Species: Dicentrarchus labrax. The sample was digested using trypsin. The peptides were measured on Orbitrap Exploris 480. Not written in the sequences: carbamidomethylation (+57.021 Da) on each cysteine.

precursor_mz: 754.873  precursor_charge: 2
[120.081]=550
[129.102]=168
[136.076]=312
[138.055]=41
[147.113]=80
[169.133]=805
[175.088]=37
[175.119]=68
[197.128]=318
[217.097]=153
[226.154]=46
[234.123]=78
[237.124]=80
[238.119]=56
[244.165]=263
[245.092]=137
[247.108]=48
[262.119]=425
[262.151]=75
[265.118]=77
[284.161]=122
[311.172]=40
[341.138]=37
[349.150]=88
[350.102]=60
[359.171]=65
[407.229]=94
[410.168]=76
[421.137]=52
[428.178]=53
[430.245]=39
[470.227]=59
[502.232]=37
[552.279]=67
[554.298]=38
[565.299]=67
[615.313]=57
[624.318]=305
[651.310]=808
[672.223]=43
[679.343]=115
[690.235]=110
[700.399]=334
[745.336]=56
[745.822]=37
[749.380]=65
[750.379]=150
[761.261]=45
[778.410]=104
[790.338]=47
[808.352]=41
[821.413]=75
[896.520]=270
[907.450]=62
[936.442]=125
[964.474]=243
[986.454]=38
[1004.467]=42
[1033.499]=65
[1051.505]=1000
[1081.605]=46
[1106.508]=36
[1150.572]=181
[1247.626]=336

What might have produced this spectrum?
FNPVSGEVNGTYPK (prob. 99%)

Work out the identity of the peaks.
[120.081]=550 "imm(F)"
[129.102]=168 "y1-H2O"
[136.076]=312 "imm(Y)"
[138.055]=41 "?"
[147.113]=80 "y1"
[169.133]=805 "internal PV-CO"
[175.088]=37 "?"
[175.119]=68 "?"
[197.128]=318 "internal PV"
[217.097]=153 "?"
[226.154]=46 "y2-H2O"
[234.123]=78 "a2"
[237.124]=80 "?"
[238.119]=56 "?"
[244.165]=263 "y2"
[245.092]=137 "b2-NH3"
[247.108]=48 "?"
[262.119]=425 "b2"
[262.151]=75 "?"
[265.118]=77 "?"
[284.161]=122 "internal PVS"
[311.172]=40 "internal NPV"
[341.138]=37 "?"
[349.150]=88 "?"
[350.102]=60 "?"
[359.171]=65 "b3"
[407.229]=94 "y3"
[410.168]=76 "?"
[421.137]=52 "?"
[428.178]=53 "?"
[430.245]=39 "?"
[470.227]=59 "internal PVSGE"
[502.232]=37 "?"
[552.279]=67 "?"
[554.298]=38 "?"
[565.299]=67 "y5"
[615.313]=57 "y12-H2O^2"
[624.318]=305 "y12^2"
[651.310]=808 "?"
[672.223]=43 "?"
[679.343]=115 "y6"
[690.235]=110 "?"
[700.399]=334 "?"
[745.336]=56 "?"
[745.822]=37 "?"
[749.380]=65 "?"
[750.379]=150 "?"
[761.261]=45 "?"
[778.410]=104 "y7"
[790.338]=47 "?"
[808.352]=41 "?"
[821.413]=75 "?"
[896.520]=270 "?"
[907.450]=62 "y8"
[936.442]=125 "?"
[964.474]=243 "y9"
[986.454]=38 "?"
[1004.467]=42 "?"
[1033.499]=65 "y10-H2O"
[1051.505]=1000 "y10"
[1081.605]=46 "?"
[1106.508]=36 "?"
[1150.572]=181 "y11"
[1247.626]=336 "y12"
Probably co-isolated: YTYGQPVPGSVNVK (2+, m/z 754.89): b2 at 265.118 | b3 at 428.178 | y7 at 700.399 | y9 at 896.520 | y11 at 1081.605